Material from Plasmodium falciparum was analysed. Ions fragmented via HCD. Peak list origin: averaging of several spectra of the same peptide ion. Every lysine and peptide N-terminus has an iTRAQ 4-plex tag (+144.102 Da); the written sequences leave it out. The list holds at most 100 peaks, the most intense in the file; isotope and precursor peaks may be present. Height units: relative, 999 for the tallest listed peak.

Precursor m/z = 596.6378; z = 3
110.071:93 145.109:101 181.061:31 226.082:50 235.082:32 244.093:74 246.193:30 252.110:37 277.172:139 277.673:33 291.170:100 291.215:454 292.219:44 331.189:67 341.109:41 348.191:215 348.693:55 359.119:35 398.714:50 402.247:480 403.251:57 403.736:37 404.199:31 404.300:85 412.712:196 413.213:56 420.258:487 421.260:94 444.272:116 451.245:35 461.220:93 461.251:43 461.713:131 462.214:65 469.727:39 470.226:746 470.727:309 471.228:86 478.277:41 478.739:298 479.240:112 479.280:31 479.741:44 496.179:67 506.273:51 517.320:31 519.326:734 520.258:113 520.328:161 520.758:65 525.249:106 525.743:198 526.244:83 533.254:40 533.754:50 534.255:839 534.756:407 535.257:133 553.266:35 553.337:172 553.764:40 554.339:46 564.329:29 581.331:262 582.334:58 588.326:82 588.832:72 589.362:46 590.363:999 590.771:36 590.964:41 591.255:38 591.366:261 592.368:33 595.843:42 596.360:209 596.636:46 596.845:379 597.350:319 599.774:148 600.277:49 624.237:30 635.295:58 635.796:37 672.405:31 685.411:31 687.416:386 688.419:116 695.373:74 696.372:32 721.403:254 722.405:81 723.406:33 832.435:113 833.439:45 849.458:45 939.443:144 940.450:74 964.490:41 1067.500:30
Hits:
1) WLHNEDQMAVEK, 99%
Modifications: only the fixed ones | Explained intensity: 73% | Stretches of unproven order: none
Assignments: 110.071 = H immonium; 145.109 = intact tag; 226.082 = NE-H2O internal; 244.093 = NE internal; 252.110 = HN internal; 291.170 = b3²⁺; 291.215 = y1; 292.219 = y1 iso1; 331.189 = b1; 341.109 = NED-H2O internal; 348.191 = b4²⁺; 348.693 = b4²⁺ iso1; 359.119 = NED internal; 402.247 = y2-H2O; 403.251 = y2-H2O iso1; 404.199 = b5-NH3²⁺; 412.712 = b5²⁺; 413.213 = b5²⁺ iso1; 420.258 = y2; 421.260 = y2 iso1; 444.272 = b2; 461.220 = b6-H2O²⁺; 461.713 = b6-NH3²⁺; 462.214 = b6-NH3²⁺ iso1; 470.226 = b6²⁺; 470.727 = b6²⁺ iso1; 471.228 = b6²⁺ iso2; 496.179 = HNED internal; 519.326 = y3; 520.328 = y3 iso1; 525.249 = b7-H2O²⁺; 525.743 = b7-NH3²⁺; 526.244 = b7-NH3²⁺ iso1; 534.255 = b7²⁺; 534.756 = b7²⁺ iso1; 535.257 = b7²⁺ iso2; 553.337 = a3; 554.339 = a3 iso1; 581.331 = b3; 582.334 = b3 iso1; 590.363 = y4; 590.771 = b8-H2O²⁺; 590.964 = p-NH3³⁺; 596.636 = p³⁺; 599.774 = b8²⁺; 600.277 = b8²⁺ iso1; 635.295 = b9²⁺; 635.796 = b9²⁺ iso1; 695.373 = b4; 696.372 = b4 iso1; 721.403 = y5; 722.405 = y5 iso1; 723.406 = y5 iso2; 832.435 = y6-NH3; 833.439 = y6-NH3 iso1; 849.458 = y6; 939.443 = b6; 940.450 = b6 iso1; 964.490 = y7; 1067.500 = b7